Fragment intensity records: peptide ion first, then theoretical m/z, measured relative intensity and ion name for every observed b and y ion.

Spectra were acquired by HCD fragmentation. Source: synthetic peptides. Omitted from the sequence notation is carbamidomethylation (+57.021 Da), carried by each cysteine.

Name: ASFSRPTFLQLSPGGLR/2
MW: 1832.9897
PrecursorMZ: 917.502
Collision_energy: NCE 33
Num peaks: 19
175.119 37 y1
402.246 3 y4
499.299 24 y5
549.278 45 b5
568.298 5 b10++
586.331 17 y6
624.840 3 b11++
643.367 9 y12++
699.415 16 y7
764.933 9 y14++
827.473 17 y8
894.447 5 b8
940.557 14 y9
1007.531 10 b9
1087.626 8 y10
1135.589 14 b10
1248.674 14 b11
1285.726 100 y12
1335.706 28 b12

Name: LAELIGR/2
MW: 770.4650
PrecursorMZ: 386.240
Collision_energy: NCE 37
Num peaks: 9
175.119 75 y1
185.128 69 b2
232.140 54 y2
314.171 47 b3
345.224 57 y3
427.255 2 b4
458.309 89 y4
587.351 100 y5
658.388 97 y6

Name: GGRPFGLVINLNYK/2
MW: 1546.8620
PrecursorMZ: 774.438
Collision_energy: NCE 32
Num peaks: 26
147.113 69 y1
271.151 59 b3
310.176 100 y2
392.727 14 b8++
424.219 59 y3
449.269 16 b9++
506.290 31 b10++
515.273 7 b5
537.303 22 y4
562.832 25 b11++
572.294 10 b6
619.854 7 b12++
639.366 5 y11++
651.346 26 y5
685.378 38 b7
701.385 16 b13++
764.430 16 y6
784.446 86 b8
863.499 8 y7
897.531 66 b9
1011.573 81 b10
1033.604 7 y9
1124.657 39 b11
1238.700 83 b12
1277.725 18 y11
1401.764 19 b13